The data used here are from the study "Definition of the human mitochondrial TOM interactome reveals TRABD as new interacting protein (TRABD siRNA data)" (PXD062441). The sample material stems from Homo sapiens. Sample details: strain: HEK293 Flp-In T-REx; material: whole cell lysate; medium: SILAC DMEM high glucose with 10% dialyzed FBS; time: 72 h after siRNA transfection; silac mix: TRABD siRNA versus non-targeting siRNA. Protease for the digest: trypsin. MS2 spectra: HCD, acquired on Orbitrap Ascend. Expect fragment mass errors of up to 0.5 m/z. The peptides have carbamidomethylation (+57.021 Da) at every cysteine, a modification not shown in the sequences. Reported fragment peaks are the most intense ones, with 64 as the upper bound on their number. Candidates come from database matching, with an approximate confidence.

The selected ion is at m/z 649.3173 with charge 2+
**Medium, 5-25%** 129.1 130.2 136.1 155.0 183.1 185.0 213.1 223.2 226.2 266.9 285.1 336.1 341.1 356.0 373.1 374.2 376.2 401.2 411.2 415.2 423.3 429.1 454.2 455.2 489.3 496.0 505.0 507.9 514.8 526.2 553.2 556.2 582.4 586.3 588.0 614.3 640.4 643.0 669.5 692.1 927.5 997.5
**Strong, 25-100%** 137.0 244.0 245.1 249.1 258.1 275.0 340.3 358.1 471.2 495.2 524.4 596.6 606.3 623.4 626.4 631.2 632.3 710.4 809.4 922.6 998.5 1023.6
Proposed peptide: NCTIVSPDAGGAK[+8.0142] - 0.99
Molecular formula: C46[13C]6H88N14[15N]2O20S
Monoisotopic mass: 1296.6223 Da
Mass error: -1.8 ppm
Backbone bonds with an ion: 10 of 12
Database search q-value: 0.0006
Source protein: Ribose-phosphate pyrophosphokinase 1 (PRPS1, P60891)
Location: 164-176
Precursor neutral mass: 1296.620 Da
Peak assignments: 137.0 = y(1)-H2O, 155.0 = y(1), 226.2 = y(2), 258.1 = b(2)-NH3, 275.0 = b(2), 340.3 = y(4), 358.1 = b(3)-H2O, 376.2 = b(3), 411.2 = y(5), 471.2 = b(4)-H2O, 489.3 = b(4), 526.2 = y(6), 623.4 = y(7), 640.4 = precursor-H2O++, 710.4 = y(8), 809.4 = y(9), 922.6 = y(10), 997.5 = b(10)-H2O, 998.5 = b(10)-NH3, 1023.6 = y(11)